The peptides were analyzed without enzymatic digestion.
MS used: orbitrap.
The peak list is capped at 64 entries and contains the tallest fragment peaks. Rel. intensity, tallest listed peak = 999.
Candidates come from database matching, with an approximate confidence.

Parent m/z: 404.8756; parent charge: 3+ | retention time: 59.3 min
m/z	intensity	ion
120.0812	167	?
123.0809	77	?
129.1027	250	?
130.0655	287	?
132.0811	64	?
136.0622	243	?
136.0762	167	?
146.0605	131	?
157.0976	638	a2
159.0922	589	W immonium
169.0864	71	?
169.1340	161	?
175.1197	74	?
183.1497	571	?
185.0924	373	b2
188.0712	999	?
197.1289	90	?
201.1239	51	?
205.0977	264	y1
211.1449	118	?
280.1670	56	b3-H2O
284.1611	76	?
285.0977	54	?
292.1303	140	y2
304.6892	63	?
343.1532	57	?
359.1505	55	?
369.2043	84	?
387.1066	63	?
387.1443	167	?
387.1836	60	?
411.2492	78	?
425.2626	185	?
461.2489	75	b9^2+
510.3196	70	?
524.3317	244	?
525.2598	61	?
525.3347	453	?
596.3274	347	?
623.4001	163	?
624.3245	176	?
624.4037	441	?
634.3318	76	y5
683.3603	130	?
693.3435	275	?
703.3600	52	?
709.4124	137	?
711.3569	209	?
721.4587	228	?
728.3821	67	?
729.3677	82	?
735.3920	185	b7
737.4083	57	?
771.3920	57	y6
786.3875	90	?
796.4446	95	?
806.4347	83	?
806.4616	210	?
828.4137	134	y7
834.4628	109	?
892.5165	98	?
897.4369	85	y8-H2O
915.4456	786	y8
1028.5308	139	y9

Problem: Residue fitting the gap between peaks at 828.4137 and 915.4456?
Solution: The peaks are 87.0319 apart, matching serine (S) with residue mass 87.0320.

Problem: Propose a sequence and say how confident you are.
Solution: SPISGHRSVSW
P(correct): 0.99